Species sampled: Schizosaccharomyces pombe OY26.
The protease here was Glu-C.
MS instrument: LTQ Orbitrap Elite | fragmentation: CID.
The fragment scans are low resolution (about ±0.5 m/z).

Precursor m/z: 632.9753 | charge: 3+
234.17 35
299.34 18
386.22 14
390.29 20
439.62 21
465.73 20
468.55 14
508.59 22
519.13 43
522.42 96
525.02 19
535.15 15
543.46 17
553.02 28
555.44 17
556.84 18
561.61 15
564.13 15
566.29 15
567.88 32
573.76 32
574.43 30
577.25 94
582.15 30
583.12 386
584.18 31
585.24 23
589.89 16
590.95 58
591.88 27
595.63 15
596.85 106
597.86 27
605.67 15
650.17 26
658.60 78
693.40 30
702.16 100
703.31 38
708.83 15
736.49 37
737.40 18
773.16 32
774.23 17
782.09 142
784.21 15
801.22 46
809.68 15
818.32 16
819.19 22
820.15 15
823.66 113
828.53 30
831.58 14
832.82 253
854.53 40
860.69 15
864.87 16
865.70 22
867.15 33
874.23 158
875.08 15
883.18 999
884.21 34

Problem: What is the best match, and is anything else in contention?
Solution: KFNPSEKVISNASC[Carbamidomethyl]TTN
P(correct): 0.99

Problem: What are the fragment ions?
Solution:
- 234.17: y2
- 390.29: b3
- 522.42: b9(2+)
- 574.43: b5
- 582.15: y5
- 583.12: b16-18(3+)
- 658.60: b12(2+)
- 702.16: b13(2+)
- 782.09: b14(2+)
- 823.66: b15-18(2+)
- 832.82: b15(2+)
- 854.53: y8
- 874.23: b16-18(2+)
- 883.18: b16(2+)

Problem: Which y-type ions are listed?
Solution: y2, y5 and y8.

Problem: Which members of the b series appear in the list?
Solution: b3, b5, b9, b12, b13, b14, b15 and b16.